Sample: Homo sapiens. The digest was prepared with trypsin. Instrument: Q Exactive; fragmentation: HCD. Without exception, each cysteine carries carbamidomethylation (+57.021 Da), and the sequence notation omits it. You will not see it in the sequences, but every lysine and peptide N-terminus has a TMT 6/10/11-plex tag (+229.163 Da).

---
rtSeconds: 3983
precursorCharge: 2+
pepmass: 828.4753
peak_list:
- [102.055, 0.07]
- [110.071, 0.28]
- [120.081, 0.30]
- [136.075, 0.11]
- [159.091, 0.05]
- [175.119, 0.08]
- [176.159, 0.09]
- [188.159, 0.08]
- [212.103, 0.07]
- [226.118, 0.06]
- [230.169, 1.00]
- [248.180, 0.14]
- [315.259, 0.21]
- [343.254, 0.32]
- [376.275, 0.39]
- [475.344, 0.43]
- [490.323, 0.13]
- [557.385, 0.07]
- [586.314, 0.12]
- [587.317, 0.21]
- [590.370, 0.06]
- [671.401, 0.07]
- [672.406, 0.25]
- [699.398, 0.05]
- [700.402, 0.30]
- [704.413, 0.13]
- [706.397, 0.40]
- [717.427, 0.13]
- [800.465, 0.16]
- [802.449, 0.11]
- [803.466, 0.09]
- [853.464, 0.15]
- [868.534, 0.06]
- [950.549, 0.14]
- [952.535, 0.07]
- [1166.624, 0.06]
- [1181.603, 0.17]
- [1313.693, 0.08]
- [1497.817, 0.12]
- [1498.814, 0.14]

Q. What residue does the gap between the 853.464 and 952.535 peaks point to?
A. Delta = 99.071; match: valine (V) (residue mass 99.068).

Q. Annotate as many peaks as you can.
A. 376.28 (y1 +K) | 475.34 (y2 +V) | 590.37 (y3 +D) | 704.41 (y4 +N) | 950.55 (y6 +FV) | 1166.62 (y8 +TD) | 1313.69 (y9 +F) | 343.25 (b1 +L) | 490.32 (b2 +F) | 706.40 (b4 +TD) | 853.46 (b5 +F) | 952.54 (b6 +V) | 1181.60 (b8 +ND) | 315.26 (a1) | 120.08 (immonium F) | 230.17 (intact tag)

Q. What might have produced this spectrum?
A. LFTDFVNDVK
Posterior probability: 0.99